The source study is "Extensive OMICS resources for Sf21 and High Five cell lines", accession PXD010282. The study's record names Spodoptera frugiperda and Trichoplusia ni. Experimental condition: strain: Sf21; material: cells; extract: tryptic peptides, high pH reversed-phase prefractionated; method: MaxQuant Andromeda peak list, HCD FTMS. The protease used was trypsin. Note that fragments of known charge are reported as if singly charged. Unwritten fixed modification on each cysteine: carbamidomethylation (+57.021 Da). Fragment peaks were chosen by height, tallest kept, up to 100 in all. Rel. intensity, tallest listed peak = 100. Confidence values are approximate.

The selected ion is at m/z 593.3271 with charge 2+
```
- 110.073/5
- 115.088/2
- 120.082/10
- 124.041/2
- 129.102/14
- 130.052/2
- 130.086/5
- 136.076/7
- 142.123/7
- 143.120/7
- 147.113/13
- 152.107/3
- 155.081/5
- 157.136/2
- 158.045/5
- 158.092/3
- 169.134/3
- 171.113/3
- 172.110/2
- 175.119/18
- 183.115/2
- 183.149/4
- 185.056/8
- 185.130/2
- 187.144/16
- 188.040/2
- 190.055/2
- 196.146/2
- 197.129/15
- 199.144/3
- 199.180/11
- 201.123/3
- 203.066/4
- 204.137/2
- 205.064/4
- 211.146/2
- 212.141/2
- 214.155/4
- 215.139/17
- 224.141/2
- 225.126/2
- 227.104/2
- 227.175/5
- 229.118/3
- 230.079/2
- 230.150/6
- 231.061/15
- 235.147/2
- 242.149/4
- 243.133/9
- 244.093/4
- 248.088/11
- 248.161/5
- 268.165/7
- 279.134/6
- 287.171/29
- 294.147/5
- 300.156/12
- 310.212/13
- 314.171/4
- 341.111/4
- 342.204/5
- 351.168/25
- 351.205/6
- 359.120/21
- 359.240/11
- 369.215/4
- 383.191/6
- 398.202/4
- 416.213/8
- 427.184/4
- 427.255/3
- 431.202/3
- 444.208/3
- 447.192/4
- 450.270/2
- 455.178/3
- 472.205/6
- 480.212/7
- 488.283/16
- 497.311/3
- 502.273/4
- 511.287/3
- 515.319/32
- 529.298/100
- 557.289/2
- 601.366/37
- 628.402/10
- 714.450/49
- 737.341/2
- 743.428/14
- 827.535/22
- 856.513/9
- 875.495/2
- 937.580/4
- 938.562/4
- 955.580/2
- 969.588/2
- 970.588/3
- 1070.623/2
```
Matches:
- N(+0.98)DQLLLEAIR | 0.98
Chemical formula: C51H88N14O18; Theoretical neutral mass: 1184.6401 Da; Measured neutral mass: 1184.640 Da; Order not shown by the fragments: A8-I9
Annotation: 714.450 y6, 601.366 y5, 827.535 y7, 359.120 b3, 175.119 y1, 488.283 y4, 231.061 b2, 359.240 y3, 472.205 b4, 938.562 y8-17, 314.171 LEA internal, 937.580 y8-18, 203.066 a2, 341.111 b3-18, 158.092 y1-17, 444.208 a4, 455.178 b4-17, 427.255 LLEA internal, 1070.623 y9